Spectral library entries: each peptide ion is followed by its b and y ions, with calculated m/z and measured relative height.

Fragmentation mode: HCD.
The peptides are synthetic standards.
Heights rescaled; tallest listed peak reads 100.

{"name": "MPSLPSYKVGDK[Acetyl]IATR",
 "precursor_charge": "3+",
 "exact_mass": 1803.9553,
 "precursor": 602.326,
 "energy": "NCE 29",
 "mz_values": [688.880, 837.465, 802.442, 788.938, 901.510, 745.420, 316.133, 630.393, 229.101, 640.354, 429.217, 596.838, 347.204, 460.288, 515.306, 1029.605, 1376.753, 175.119, 451.259, 1192.668, 276.167, 1279.700],
 "intensity_values": [100, 31, 21, 19, 15, 13, 10, 10, 8, 7, 5, 5, 4, 3, 3, 3, 3, 2, 2, 2, 1, 1],
 "label": ["y_12++", "y_15++", "y_7", "y_14++", "y_8", "y_6", "b_3", "y_5", "b_2", "y_11++", "b_4", "y_10++", "y_3", "y_4", "y_9++", "y_9", "y_12", "y_1", "y_8++", "y_10", "y_2", "y_11"]}

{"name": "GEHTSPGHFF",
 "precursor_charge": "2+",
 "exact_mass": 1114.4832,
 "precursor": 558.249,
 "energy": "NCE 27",
 "mz_values": [402.175, 465.217, 166.086, 475.709, 803.343, 604.288, 313.155, 792.367, 324.130, 691.320, 666.284, 950.411, 512.210, 425.178, 529.738, 450.214],
 "intensity_values": [100, 71, 58, 53, 49, 42, 37, 34, 31, 28, 20, 17, 15, 14, 7, 6],
 "label": ["b_8++", "y_8++", "y_1", "b_9++", "b_8", "y_5", "y_2", "y_7", "b_3", "y_6", "b_7", "b_9", "b_5", "b_4", "y_9++", "y_3"]}

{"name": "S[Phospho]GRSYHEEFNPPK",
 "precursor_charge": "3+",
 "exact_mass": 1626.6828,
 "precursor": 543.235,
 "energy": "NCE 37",
 "mz_values": [341.218, 244.166, 860.415, 147.113, 513.688, 731.372, 455.261, 602.330, 228.134, 499.241, 449.166],
 "intensity_values": [100, 65, 24, 18, 14, 14, 8, 8, 6, 6, 4],
 "label": ["y_3", "y_2", "y_7", "y_1", "b_8++", "y_6", "y_4", "y_5", "y_4++", "y_8++", "b_7++"]}

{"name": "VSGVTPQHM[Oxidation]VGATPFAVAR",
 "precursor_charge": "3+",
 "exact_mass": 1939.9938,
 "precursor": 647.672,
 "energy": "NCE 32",
 "mz_values": [660.383, 749.385, 889.489, 921.470, 799.909, 636.830, 187.108, 877.954, 988.557, 244.129, 330.695, 761.430, 416.262, 563.330, 1135.593, 175.119, 832.468, 246.156, 1272.652, 343.198, 953.451, 345.224, 444.245, 381.219, 700.859, 849.443, 477.229, 763.377, 1180.578, 590.793, 641.316, 806.416],
 "intensity_values": [100, 94, 94, 51, 48, 41, 39, 39, 37, 33, 32, 21, 19, 17, 15, 13, 13, 9, 9, 8, 7, 6, 5, 4, 4, 4, 3, 3, 3, 2, 2, 2],
 "label": ["y_6", "y_14++", "y_9", "y_18++", "y_15++", "y_12++", "b_2", "y_17++", "y_10", "b_3", "y_6++", "y_7", "y_4", "y_5", "y_11", "y_1", "y_8", "y_2", "y_12", "b_4", "b_9", "y_3", "b_5", "y_7++", "y_13++", "y_16++", "b_9++", "b_15++", "b_12", "b_12++", "b_13++", "b_8"]}